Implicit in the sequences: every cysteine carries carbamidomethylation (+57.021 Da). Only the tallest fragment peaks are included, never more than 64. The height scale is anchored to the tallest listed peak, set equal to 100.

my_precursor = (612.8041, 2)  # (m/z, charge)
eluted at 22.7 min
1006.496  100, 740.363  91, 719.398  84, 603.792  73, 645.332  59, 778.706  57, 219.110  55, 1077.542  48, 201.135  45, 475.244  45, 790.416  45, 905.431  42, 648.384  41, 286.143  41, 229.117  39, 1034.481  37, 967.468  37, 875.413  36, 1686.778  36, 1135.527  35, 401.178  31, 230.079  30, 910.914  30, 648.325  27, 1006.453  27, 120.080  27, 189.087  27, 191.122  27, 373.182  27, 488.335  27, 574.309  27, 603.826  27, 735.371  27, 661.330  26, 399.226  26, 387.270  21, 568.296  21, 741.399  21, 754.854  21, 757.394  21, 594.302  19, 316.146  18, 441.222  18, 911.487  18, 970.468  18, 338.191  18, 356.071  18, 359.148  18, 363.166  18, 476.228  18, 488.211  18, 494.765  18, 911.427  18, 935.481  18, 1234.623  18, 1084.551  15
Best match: FATDAACTVLR
Probability correct: 0.98
PTMs: only the fixed ones
Chemical formula: C52H85N15O17S
Calculated monoisotopic mass: 1223.5969 Da
Precursor error: -2.6 ppm
Bonds covered: 5 of 10
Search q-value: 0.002
Precursor neutral mass: 1223.594 Da
Residues whose order the peaks leave open: T3-D4, A6-T8, V9-R11
Ion assignments:
120.08: imm(F)
219.11: b2
387.27: y3
488.21: b5-H2O
603.79: precursor-H2O²⁺
719.40: y6
790.42: y7
1006.50: y9
1077.54: y10

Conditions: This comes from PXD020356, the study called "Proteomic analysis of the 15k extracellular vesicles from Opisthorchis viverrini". The sample was sourced from Opisthorchis viverrini. 15k EVs trypsin-shaved for surface peptides; sonicated to release cargo; pellet solubilised in Triton X-100/SDS for membrane proteins; SDS-PAGE in-gel digestion; Zip-Tip desalting; nanoLC C18 3-40% acetonitrile gradient; TripleTOF 6600 positive-mode IDA. Conditions of this sample: material: extracellular vesicles pelleting at 15,000 g (microvesicles); extract: EV cargo (luminal) proteins. Proteins were digested with trypsin. Acquisition was done on TripleTOF 6600.